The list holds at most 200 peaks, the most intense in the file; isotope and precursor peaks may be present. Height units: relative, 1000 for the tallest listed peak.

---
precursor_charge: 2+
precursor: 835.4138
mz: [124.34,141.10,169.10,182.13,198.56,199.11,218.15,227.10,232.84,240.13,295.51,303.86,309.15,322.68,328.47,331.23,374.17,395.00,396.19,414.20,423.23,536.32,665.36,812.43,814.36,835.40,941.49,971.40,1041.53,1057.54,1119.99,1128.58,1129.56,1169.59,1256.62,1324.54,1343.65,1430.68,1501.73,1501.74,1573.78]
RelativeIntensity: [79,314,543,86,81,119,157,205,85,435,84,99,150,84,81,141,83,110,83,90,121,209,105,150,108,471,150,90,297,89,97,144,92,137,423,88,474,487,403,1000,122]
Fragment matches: y3 = 423.23; y4 = 536.32; y5 = 665.36; y6 = 812.43; y8 = 1041.53; y9 = 1169.59; y10 = 1256.62; y11 = 1343.65; y12 = 1430.68; y13 = 1501.73; b2 = 169.10; b3 = 240.13; b5 = 414.20; b4-H2O = 309.15; b5-H2O = 396.19; a2 = 141.10
First choice: PAASSSQTQFELTFR (prob. 99%)
Modifications: none; Formula: C73H112N20O25; Intensity explained: 53%; Bonds covered: 10 of 14; Protein's organism: Candidatus Nitrosocaldus; Stretches of unproven order: P1-A2, T8-Q9, T13-R15

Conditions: The sample derives from Candidatus Nitrosocaldus cavascurensis. Experimental condition: material: cell membrane fraction; medium: freshwater medium with 1 mM ammonium chloride and 1 mM pyruvate; setting: bioreactor batch culture at 68 °C, pH 7.0; extract: n-dodecyl-beta-D-maltoside solubilized membrane proteins, blue-native PAGE gel bands. The digestion used trypsin. Acquisition instrument: Q Exactive HF. Processing: isotope clusters collapsed and converted to charge 1; other peaks left as measured.